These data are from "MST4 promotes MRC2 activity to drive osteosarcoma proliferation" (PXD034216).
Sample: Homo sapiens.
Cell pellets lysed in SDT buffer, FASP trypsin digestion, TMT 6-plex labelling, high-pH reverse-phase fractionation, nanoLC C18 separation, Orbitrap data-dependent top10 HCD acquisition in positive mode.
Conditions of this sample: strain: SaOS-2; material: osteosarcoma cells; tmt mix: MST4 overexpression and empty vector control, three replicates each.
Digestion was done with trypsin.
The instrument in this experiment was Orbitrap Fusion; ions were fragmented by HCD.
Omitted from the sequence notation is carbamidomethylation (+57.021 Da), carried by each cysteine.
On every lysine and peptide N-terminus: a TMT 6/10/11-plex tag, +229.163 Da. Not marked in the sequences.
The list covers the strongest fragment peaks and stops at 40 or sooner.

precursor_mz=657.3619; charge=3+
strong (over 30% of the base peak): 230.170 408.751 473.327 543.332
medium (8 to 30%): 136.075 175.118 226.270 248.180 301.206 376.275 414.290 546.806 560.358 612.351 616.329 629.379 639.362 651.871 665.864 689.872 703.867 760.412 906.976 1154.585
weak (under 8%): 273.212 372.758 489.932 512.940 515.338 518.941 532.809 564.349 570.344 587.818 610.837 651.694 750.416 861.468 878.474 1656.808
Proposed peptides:
  KNDFEQGELYLR - confident, 99%
PTMs: only the fixed ones | Molecular formula: C83[13C]8H142N20[15N]2O26 | Error: -1.8 ppm | Intensity explained: 35% | Backbone bonds with an ion: 6 of 11 | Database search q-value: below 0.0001 | Protein match: Serine beta-lactamase-like protein LACTB, mitochondrial (LACTB, P83111) | Residues: 284-295
Annotated peaks: 408.751 = b3++ | 230.170 = cleaved tag | 703.867 = b8++ | 175.118 = y1 | 136.075 = immonium Y | 1154.585 = y9 | 760.412 = b9++ | 546.806 = b5++ | 878.474 = y7 | 610.837 = b6++ | 750.416 = y6 | 564.349 = y4